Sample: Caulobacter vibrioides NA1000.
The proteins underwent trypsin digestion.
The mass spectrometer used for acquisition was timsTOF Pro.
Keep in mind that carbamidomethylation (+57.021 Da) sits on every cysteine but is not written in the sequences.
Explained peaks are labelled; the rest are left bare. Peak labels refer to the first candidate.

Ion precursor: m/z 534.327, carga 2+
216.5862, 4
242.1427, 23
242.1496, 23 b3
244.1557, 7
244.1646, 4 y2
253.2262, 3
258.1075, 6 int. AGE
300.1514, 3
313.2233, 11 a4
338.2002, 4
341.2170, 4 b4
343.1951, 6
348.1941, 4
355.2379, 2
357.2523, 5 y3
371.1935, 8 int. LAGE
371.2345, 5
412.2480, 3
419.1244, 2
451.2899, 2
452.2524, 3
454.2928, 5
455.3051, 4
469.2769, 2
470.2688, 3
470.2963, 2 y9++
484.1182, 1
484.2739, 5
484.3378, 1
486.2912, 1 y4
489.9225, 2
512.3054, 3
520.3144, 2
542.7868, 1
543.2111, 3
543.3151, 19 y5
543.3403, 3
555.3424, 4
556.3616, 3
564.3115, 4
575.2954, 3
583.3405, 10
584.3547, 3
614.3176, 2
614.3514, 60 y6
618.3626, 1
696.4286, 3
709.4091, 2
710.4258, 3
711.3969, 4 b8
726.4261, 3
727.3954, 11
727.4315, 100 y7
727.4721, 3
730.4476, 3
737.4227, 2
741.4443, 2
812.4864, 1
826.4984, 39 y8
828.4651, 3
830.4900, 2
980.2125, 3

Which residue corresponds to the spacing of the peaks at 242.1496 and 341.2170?
The residue mass of valine (V) is 99.0684, which matches the gap of 99.0674.

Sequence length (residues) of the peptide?
Number of residues: 11.

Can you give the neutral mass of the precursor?
First m/z − 1.00728, then × 2: 1066.639 Da.

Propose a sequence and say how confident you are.
GAIVLAGELPK
Estimated confidence: almost certain, 99%

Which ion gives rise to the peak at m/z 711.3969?
What appears at m/z 711.3969 is b8, namely the first 8 residues (GAIVLAGE), charge 1+.

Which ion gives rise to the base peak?
The peak at m/z 727.4315 comes from y7, that is, the last 7 residues (LAGELPK), charge 1+.

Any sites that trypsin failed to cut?
Zero.